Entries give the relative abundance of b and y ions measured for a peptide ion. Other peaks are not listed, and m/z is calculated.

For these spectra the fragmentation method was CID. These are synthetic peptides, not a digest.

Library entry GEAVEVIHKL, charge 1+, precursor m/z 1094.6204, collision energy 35
963.526 -- 1.000 "b9", 908.556 -- 0.090 "y8", 837.519 -- 0.020 "y7", 835.431 -- 0.590 "b8", 738.451 -- 0.030 "y6",
698.372 -- 0.080 "b7", 609.408 -- 0.050 "y5", 585.288 -- 0.050 "b6", 510.340 -- 0.070 "y4", 397.256 -- 0.090 "y3"

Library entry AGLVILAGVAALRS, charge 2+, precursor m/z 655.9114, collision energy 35
1049.672 -- 0.040 "b12", 970.604 -- 0.010 "y10", 936.588 -- 0.030 "b11", 865.551 -- 0.060 "b10", 857.520 -- 0.020 "y9",
794.513 -- 0.030 "b9", 744.436 -- 0.030 "y8", 695.445 -- 0.010 "b8", 673.399 -- 0.050 "y7", 638.424 -- 0.140 "b7",
620.393 -- 0.020 "y13++", 616.378 -- 0.020 "y6", 603.390 -- 1.000 "b13++", 591.882 -- 0.010 "y12++", 567.386 -- 0.040 "b6",
517.309 -- 0.040 "y5", 485.806 -- 0.010 "y10++", 454.302 -- 0.020 "b5", 446.272 -- 0.050 "y4", 375.235 -- 0.020 "y3",
341.218 -- 0.030 "b4", 262.151 -- 0.020 "y2"

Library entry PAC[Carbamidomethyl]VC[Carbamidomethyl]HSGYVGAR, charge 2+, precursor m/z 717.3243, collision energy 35
1336.589 -- 0.010 "y12", 1265.551 -- 0.040 "y11", 1259.530 -- 0.080 "b12", 1188.492 -- 0.030 "b11", 1131.471 -- 0.130 "b10",
1105.521 -- 0.270 "y10", 1032.403 -- 0.150 "b9", 1006.452 -- 0.690 "y9", 869.339 -- 0.040 "b8", 846.422 -- 0.460 "y8",
812.318 -- 0.090 "b7", 725.286 -- 0.060 "b6", 709.363 -- 1.000 "y7", 668.798 -- 0.440 "y12++", 633.279 -- 0.490 "y11++",
630.268 -- 0.020 "b12++", 622.331 -- 0.300 "y6", 594.750 -- 0.050 "b11++", 588.227 -- 0.110 "b5", 566.239 -- 0.020 "b10++",
565.309 -- 0.070 "y5", 553.264 -- 0.040 "y10++", 516.705 -- 0.020 "b9++", 503.730 -- 0.030 "y9++", 428.196 -- 0.090 "b4",
402.246 -- 0.120 "y4", 363.147 -- 0.010 "b6++", 355.185 -- 0.040 "y7++", 329.128 -- 0.260 "b3", 311.669 -- 0.020 "y6++",
303.178 -- 0.110 "y3", 246.156 -- 0.030 "y2"

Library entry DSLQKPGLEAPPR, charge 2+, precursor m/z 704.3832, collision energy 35
1092.616 -- 0.030 "y10", 1039.542 -- 0.040 "b10", 968.505 -- 0.060 "b9", 964.557 -- 0.140 "y9", 839.462 -- 0.020 "b8",
836.462 -- 1.000 "y8", 739.410 -- 0.040 "y7", 682.388 -- 0.030 "y6", 669.357 -- 0.020 "b6", 646.870 -- 0.280 "y12++",
603.354 -- 0.070 "y11++", 572.304 -- 0.010 "b5", 569.304 -- 0.030 "y5", 546.812 -- 0.030 "y10++", 482.782 -- 0.070 "y9++",
444.209 -- 0.040 "b4", 440.262 -- 0.130 "y4", 370.208 -- 0.010 "y7++", 369.224 -- 0.060 "y3", 316.150 -- 0.030 "b3"

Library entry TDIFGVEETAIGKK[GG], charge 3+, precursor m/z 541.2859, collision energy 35
1063.494 -- 0.030 "b10", 989.526 -- 0.010 "y8", 891.409 -- 0.020 "b8", 860.484 -- 0.010 "y7", 762.367 -- 0.020 "b7",
760.901 -- 0.100 "y13++", 731.441 -- 0.030 "y6", 703.388 -- 1.000 "y12++", 646.846 -- 0.660 "y11++", 633.324 -- 0.060 "b6",
630.393 -- 0.060 "y5", 573.312 -- 0.280 "y10++", 559.356 -- 0.190 "y4", 495.267 -- 0.060 "y8++", 477.234 -- 0.050 "b4",
446.272 -- 0.230 "y3", 430.745 -- 0.050 "y7++", 389.251 -- 0.030 "y2", 366.224 -- 0.020 "y6++", 330.166 -- 0.100 "b3",
315.700 -- 0.010 "y5++", 280.182 -- 0.020 "y4++", 217.082 -- 0.160 "b2"

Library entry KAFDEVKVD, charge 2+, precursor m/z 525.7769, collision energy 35
922.452 -- 0.490 "y8", 917.509 -- 0.030 "b8", 851.415 -- 0.360 "y7", 818.441 -- 1.000 "b7", 704.346 -- 0.180 "y6",
690.346 -- 0.640 "b6", 591.277 -- 0.170 "b5", 589.319 -- 0.260 "y5", 462.235 -- 0.370 "b4", 461.729 -- 0.110 "y8++",
460.277 -- 0.700 "y4", 459.258 -- 0.940 "b8++", 426.211 -- 0.040 "y7++", 409.724 -- 0.040 "b7++", 361.208 -- 0.220 "y3",
352.677 -- 0.020 "y6++", 347.208 -- 0.050 "b3", 345.676 -- 0.030 "b6++", 296.142 -- 0.020 "b5++", 295.163 -- 0.010 "y5++",
233.113 -- 0.280 "y2", 231.621 -- 0.050 "b4++", 200.139 -- 0.060 "b2"

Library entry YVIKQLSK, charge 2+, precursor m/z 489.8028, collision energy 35
832.493 -- 0.140 "b7", 815.535 -- 0.050 "y7", 745.461 -- 0.070 "b6", 716.466 -- 1.000 "y6", 632.377 -- 0.030 "b5",
603.382 -- 0.300 "y5", 504.318 -- 0.010 "b4", 475.287 -- 0.160 "y4", 416.750 -- 0.010 "b7++", 408.271 -- 0.170 "y7++",
376.223 -- 0.030 "b3", 358.737 -- 0.280 "y6++", 347.229 -- 0.040 "y3", 263.139 -- 0.310 "b2", 234.145 -- 0.070 "y2",
147.113 -- 0.040 "y1"

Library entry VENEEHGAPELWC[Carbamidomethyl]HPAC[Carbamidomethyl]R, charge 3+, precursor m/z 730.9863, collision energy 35
1551.653 -- 0.070 "b13", 1391.623 -- 0.080 "b12", 1325.588 -- 0.060 "y10", 1228.535 -- 0.010 "y9", 1205.543 -- 0.190 "b11",
1099.492 -- 0.050 "y8", 1092.459 -- 0.190 "b10", 1046.442 -- 0.040 "y17++", 1008.920 -- 0.070 "b17++", 986.408 -- 0.240 "y7",
981.920 -- 0.350 "y16++", 963.417 -- 0.030 "b9", 928.905 -- 0.020 "b16++", 924.899 -- 0.100 "y15++", 866.364 -- 0.280 "b8",
860.378 -- 0.190 "y14++", 844.860 -- 0.310 "b14++", 800.329 -- 0.440 "y6", 795.856 -- 0.810 "y13++", 776.330 -- 0.080 "b13++",
738.305 -- 0.080 "b6", 698.816 -- 0.400 "y11++", 696.315 -- 0.130 "b12++", 663.298 -- 0.650 "y10++", 640.298 -- 0.490 "y5",
614.771 -- 0.030 "y9++", 603.275 -- 0.080 "b11++", 601.246 -- 0.060 "b5", 550.250 -- 0.180 "y8++", 546.733 -- 0.030 "b10++",
503.239 -- 1.000 "y4", 493.708 -- 0.090 "y7++", 482.212 -- 0.010 "b9++", 472.204 -- 0.050 "b4", 406.187 -- 0.020 "y3",
400.668 -- 0.070 "y6++", 343.161 -- 0.030 "b3", 335.150 -- 0.030 "y2", 320.653 -- 0.080 "y5++", 252.123 -- 0.020 "y4++",
229.118 -- 0.020 "b2"

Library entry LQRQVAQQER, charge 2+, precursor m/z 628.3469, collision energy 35
1081.575 -- 1.000 "b9", 952.532 -- 0.261 "b8", 858.443 -- 0.848 "y7", 824.474 -- 0.500 "b7", 730.384 -- 0.522 "y6",
696.415 -- 0.304 "b6", 631.316 -- 0.087 "y5", 571.805 -- 0.109 "y9++", 560.279 -- 0.304 "y4", 526.310 -- 0.196 "b4",
507.776 -- 0.304 "y8++", 476.770 -- 0.065 "b8++", 432.220 -- 0.174 "y3", 398.251 -- 0.348 "b3", 316.162 -- 0.022 "y5++",
304.162 -- 0.152 "y2", 242.150 -- 0.174 "b2"

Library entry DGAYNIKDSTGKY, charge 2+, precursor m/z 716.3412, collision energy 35
1250.601 -- 0.030 "b12", 1188.589 -- 0.060 "y10", 1122.506 -- 0.120 "b11", 1065.485 -- 0.100 "b10", 1025.526 -- 0.250 "y9",
964.437 -- 0.050 "b9", 911.483 -- 0.160 "y8", 877.405 -- 0.240 "b8", 798.399 -- 0.340 "y7", 762.378 -- 0.040 "b7",
670.304 -- 0.150 "y6", 658.828 -- 1.000 "y12++", 634.283 -- 0.320 "b6", 630.317 -- 0.090 "y11++", 625.804 -- 0.120 "b12++",
594.798 -- 0.270 "y10++", 555.277 -- 0.200 "y5", 521.199 -- 0.050 "b5", 513.267 -- 0.050 "y9++", 468.245 -- 0.030 "y4",
407.156 -- 0.040 "b4", 367.198 -- 0.040 "y3", 310.176 -- 0.030 "y2", 244.093 -- 0.090 "b3"

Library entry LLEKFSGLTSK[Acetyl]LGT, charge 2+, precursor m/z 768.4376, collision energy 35
1359.788 -- 0.080 "b12", 1309.700 -- 0.060 "y12", 1246.704 -- 0.450 "b11", 1180.657 -- 0.080 "y11", 1076.599 -- 0.160 "b10",
1052.562 -- 0.100 "y10", 989.567 -- 0.700 "b9", 905.494 -- 0.140 "y9", 888.519 -- 1.000 "b8", 818.462 -- 0.250 "y8",
775.435 -- 0.070 "b7", 761.440 -- 0.020 "y7", 718.413 -- 0.350 "b6", 711.896 -- 0.060 "y13++", 708.909 -- 0.400 "b13++",
680.398 -- 0.710 "b12++", 655.354 -- 0.140 "y12++", 648.356 -- 0.470 "y6", 631.381 -- 0.220 "b5", 623.856 -- 0.250 "b11++",
590.832 -- 0.020 "y11++", 547.309 -- 0.200 "y5", 484.313 -- 0.080 "b4", 460.277 -- 0.080 "y4", 444.763 -- 0.020 "b8++",
356.218 -- 0.050 "b3", 290.171 -- 0.040 "y3", 227.175 -- 0.020 "b2"

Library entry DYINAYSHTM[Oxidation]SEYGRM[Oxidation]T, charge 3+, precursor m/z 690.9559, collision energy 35
976.401 -- 0.075 "b16++", 902.883 -- 0.050 "b15++", 896.885 -- 0.600 "y15++", 859.361 -- 0.100 "y7", 840.343 -- 1.000 "y14++",
796.322 -- 0.075 "b13++", 783.322 -- 0.225 "y13++", 772.329 -- 0.025 "y6", 747.803 -- 0.325 "y12++", 740.325 -- 0.050 "b6",
714.790 -- 0.100 "b12++", 666.271 -- 0.150 "y11++", 650.269 -- 0.100 "b11++", 643.287 -- 0.125 "y5", 622.755 -- 0.150 "y10++",
606.753 -- 0.050 "b10++", 577.262 -- 0.175 "b5", 554.226 -- 0.050 "y9++", 506.225 -- 0.025 "b4", 480.223 -- 0.075 "y4",
430.184 -- 0.025 "y7++", 392.182 -- 0.075 "b3", 279.098 -- 0.150 "b2"

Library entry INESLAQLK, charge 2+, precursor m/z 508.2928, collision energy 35
902.494 -- 0.250 "y8", 869.473 -- 0.060 "b8", 788.451 -- 1.000 "y7", 756.389 -- 0.060 "b7", 659.409 -- 0.610 "y6",
628.330 -- 0.050 "b6", 572.377 -- 0.340 "y5", 557.293 -- 0.110 "b5", 459.293 -- 0.550 "y4", 451.751 -- 0.130 "y8++",
444.209 -- 0.090 "b4", 394.729 -- 0.020 "y7++", 388.255 -- 0.150 "y3", 357.177 -- 0.260 "b3", 260.197 -- 0.120 "y2",
228.134 -- 0.400 "b2", 147.113 -- 0.020 "y1"

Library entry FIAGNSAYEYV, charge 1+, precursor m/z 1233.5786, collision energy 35
1116.500 -- 1.000 "b10", 1086.510 -- 0.011 "y10", 973.426 -- 0.455 "y9", 953.436 -- 0.545 "b9", 902.389 -- 0.136 "y8",
845.368 -- 0.034 "y7", 824.394 -- 0.148 "b8", 731.325 -- 0.023 "y6", 661.330 -- 0.102 "b7", 644.293 -- 0.250 "y5",
590.293 -- 0.034 "b6", 573.255 -- 0.080 "y4", 503.261 -- 0.045 "b5"